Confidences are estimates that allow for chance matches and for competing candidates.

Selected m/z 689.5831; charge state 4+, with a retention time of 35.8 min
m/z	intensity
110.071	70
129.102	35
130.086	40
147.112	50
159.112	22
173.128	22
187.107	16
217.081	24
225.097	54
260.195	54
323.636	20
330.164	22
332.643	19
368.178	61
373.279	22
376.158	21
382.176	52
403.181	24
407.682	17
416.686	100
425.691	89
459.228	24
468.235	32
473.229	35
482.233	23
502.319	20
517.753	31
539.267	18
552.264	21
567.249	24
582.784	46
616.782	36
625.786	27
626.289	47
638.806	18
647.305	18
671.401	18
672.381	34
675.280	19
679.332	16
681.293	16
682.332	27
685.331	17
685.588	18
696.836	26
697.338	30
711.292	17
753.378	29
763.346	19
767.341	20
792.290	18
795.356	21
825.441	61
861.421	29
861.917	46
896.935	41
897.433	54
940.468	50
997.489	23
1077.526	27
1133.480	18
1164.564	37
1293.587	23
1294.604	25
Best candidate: VSSHSAGHSLASELVESHDGHEEIIK
Certainty: almost certain, 99%
PTMs: none
Protein match: Tuftelin (TUFT1, Q9NNX1)
Position in protein: 54-79
Taxon: Homo sapiens
Residues the ladder does not order: V1-S2, S3-G7, S12-E13, G20-E22
Peak annotations: y1 +K = 147.11, y2 +I = 260.20, y3 +I = 373.28, y4 +E = 502.32, y7 +GHE = 825.44, y8 +D = 940.47, y9 +H = 1077.53, y9++ = 539.27, y10 +S = 1164.56, y10++ = 582.78, y11 +E = 1293.59, y11++ = 647.31, y12++ +V = 696.84, y13++ +L = 753.38, y15++ +SE = 861.42, y16++ +A = 896.94, b2 +VS = 187.11, b7 = 626.29, b8 +H = 763.35, b8++ = 382.18, b9++ +S = 425.69, b10++ +L = 482.23, b11++ +A = 517.75, b13++ +SE = 625.79, b14++ +L = 682.33, y1-H2O = 129.10, y1-NH3 = 130.09, b9-H2O++ = 416.69, b10-H2O++ = 473.23, b12-H2O++ = 552.26, b13-H2O++ = 616.78, a2 = 159.11, precursor-NH3++++ = 685.33, SE internal = 217.08, SH internal = 225.10, SEL internal = 330.16, imm. H = 110.07, precursor-NH3++++ isotope = 685.59, y12++ isotope = 697.34, y15++ isotope = 861.92, y16++ isotope = 897.43

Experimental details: Species: Homo sapiens. How were the ions fragmented? By HCD.